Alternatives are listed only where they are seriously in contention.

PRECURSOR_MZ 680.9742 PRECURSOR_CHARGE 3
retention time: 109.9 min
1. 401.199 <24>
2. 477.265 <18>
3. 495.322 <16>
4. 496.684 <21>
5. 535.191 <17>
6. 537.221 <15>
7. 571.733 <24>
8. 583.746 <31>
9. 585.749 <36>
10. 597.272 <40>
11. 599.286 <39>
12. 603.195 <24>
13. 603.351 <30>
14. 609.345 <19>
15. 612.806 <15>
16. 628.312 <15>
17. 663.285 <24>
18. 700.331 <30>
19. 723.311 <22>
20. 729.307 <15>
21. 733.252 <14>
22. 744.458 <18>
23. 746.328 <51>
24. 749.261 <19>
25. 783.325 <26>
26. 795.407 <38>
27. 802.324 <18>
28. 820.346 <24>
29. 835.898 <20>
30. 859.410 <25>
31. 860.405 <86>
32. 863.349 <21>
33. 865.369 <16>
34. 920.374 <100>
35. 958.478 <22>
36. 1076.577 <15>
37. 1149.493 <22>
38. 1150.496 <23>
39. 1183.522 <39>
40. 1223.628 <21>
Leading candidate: RDDM[Oxidation]ESLGYVLM[Oxidation]YFNR
Chance of being right: 90%
Lower-ranked matches: none close
PTMs: oxidation on M4 and oxidation on M12
Elemental formula: C88H133N23O29S2
Share of listed intensity explained: 29%
Cleavages seen: 6 of 15
Measured neutral mass: 2039.901 Da
Peak annotations: b8 (920.374), y5 (746.328), y4 (599.286), y6-CH4SO (795.407), y6 (859.410), y7 (958.478), b7 (863.349), y5-NH3 (729.307)

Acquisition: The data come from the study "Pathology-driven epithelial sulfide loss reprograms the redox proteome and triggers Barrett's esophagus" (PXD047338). Sample source (organism): Homo sapiens. Experimental condition: material: esophageal biopsy. The sample was digested using trypsin. Data were collected on timsTOF Pro 2.